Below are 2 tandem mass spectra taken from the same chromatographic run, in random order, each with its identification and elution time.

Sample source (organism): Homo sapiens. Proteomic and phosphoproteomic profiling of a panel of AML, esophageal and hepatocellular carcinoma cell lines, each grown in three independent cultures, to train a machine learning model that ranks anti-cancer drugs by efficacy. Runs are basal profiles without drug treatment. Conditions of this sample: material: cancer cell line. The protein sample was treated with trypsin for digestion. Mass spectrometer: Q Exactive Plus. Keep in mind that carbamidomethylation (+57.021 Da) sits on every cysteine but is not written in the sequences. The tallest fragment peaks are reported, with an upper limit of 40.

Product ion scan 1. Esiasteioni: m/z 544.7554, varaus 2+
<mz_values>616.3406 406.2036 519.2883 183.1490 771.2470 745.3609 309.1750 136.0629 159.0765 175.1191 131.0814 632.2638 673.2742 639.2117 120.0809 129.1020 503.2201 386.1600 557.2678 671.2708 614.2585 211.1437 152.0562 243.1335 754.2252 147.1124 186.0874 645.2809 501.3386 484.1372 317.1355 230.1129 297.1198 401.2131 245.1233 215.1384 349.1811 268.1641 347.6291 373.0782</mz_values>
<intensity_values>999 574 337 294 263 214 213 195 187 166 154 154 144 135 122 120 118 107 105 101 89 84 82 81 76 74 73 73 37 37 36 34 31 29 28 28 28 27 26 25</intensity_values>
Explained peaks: 147.1124 y1 +K | 503.2201 y3 +Y[+79.9663]L | 632.2638 y4 +E | 745.3609 y5 +L | 159.0765 b2 +SA | 230.1129 b3 +A | 129.1020 y1-H2O | 614.2585 y4-H2O | 131.0814 a2
Suggested sequence: SAANLEY[+79.9663]LK (99%)
Elution time: 43.0 minutes

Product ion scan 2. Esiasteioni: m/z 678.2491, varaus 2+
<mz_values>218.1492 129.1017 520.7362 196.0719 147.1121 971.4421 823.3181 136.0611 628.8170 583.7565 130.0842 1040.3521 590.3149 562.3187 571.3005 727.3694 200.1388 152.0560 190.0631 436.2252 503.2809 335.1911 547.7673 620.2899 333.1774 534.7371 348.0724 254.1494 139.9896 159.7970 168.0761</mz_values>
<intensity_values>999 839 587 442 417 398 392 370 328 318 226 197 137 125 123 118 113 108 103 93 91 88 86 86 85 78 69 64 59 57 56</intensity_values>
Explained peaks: 147.1121 y1 +K | 218.1492 y2 +A | 333.1774 y3 +D | 503.2809 y5 +GL | 590.3149 y6 +S | 727.3694 y7 +H | 971.4421 y9 +ED | 129.1017 y1-H2O | 130.0842 y1-NH3 | 200.1388 y2-H2O | 520.7362 y10-H3PO4^2 | 190.0631 a2
Suggested sequence: GCS[+79.9663]EDHSGLDAK (99%)
Elution time: 24.0 minutes